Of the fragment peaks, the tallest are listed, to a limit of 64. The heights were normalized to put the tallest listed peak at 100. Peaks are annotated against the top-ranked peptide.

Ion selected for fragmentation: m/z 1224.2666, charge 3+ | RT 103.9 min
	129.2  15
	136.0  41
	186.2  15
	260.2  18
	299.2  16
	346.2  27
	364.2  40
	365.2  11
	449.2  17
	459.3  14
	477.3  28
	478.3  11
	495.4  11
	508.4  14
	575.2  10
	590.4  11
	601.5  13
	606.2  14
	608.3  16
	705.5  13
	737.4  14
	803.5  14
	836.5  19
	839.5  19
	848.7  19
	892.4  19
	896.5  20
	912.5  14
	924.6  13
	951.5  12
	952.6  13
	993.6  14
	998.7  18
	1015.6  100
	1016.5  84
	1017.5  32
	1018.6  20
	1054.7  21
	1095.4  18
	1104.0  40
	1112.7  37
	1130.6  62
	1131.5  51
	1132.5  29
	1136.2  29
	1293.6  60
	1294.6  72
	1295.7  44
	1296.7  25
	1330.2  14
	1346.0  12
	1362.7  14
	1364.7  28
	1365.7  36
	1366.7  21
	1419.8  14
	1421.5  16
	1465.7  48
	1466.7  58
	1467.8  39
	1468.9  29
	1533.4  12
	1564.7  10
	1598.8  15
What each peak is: y2 at 260.2, y5 at 601.5, y7 at 803.5, y9 at 1015.6, y9²⁺ at 508.4, y10 at 1130.6, y11 at 1293.6, y12 at 1364.7, y13 at 1465.7, y14 at 1564.7, b3 at 364.2, b4 at 477.3, b5 at 608.3, b6 at 737.4, b7 at 836.5, b8 at 951.5, b11 at 1294.6, b15²⁺ at 848.7, b20²⁺ at 1104.0, y1-H2O at 129.2, b3-H2O at 346.2, b4-H2O at 459.3, b5-H2O at 590.4, b17-H2O²⁺ at 952.6, imm(Y) at 136.0, b3 iso1 at 365.2, b4 iso1 at 478.3, y10 iso1 at 1131.5, b11 iso1 at 1295.7
What it could be: {"LSYLMEVDEDVKEGSIIGQVTAYDPDAMNNIIK": "very high"}
Mods: none | Formula: C160H256N38O56S2 | Error: -0.4 ppm | Bond coverage: 17 of 32 | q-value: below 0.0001 | Protein match: Cadherin-9 (Cdh9, P70407) | Position in protein: 385-417 | Species: Mus musculus | Neutral mass: 3669.778 Da | Order not fixed by the main ion series: L1-Y3, E9-V11, K12-S15, I16-Q19, P25-D26, A27-M28, N29-I31, I32-K33

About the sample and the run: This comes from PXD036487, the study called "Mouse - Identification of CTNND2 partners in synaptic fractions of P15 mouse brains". Organism: Mus musculus. Experimental condition: strain: Swiss; material: brain synaptic membrane fraction; time: postnatal day 15. Protein digestion was performed with trypsin. Spectra were acquired by HCD fragmentation; the instrument was Orbitrap Fusion. Low-resolution MS/MS; allow 0.5 m/z on fragment masses.